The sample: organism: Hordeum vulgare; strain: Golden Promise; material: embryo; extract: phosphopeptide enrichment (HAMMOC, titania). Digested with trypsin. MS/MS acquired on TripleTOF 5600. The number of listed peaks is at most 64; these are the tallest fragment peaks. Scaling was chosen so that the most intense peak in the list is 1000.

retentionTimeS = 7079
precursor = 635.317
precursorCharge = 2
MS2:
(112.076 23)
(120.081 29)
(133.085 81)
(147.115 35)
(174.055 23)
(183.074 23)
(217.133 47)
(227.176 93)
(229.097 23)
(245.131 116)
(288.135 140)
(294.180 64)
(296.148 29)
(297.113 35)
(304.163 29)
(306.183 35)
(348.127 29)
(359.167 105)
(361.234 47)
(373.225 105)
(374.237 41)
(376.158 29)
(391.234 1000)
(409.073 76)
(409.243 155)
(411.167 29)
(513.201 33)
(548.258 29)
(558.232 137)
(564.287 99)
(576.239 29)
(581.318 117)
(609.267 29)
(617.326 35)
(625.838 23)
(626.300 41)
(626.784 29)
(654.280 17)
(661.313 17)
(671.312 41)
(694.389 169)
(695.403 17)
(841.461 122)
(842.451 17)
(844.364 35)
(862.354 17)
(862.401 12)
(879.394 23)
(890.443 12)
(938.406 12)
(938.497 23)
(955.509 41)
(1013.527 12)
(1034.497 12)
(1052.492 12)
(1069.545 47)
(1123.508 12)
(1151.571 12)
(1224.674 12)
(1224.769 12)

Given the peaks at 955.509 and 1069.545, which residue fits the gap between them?
The gap amounts to 114.036; the matching residue is asparagine (N) at residue mass 114.043.

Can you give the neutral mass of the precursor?
The calculation (m/z − 1.00728) × 2 returns 1268.619 Da.

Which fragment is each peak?
* 147.12 = y1 +K
* 294.18 = y2 +F
* 391.23 = y3 +P
* 581.32 = y4 +W(kyn)
* 694.39 = y5 +L
* 841.46 = y6 +F
* 955.51 = y7 +N
* 1069.55 = y8 +N
* 576.24 = b5
* 879.39 = b7 +LW(kyn)
* 1123.51 = b9 +PF
* 373.23 = y3-H2O
* 564.29 = y4-NH3
* 183.07 = b2-H2O
* 411.17 = b4-H2O
* 558.23 = b5-H2O
* 671.31 = b6-H2O
* 626.30 = parent-H2O²⁺
* 288.14 = internal W(kyn)P
* 304.16 = internal LW(kyn)
* 120.08 = imm F

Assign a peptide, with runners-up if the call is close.
EANNFLW(kyn)PFK (fairly high)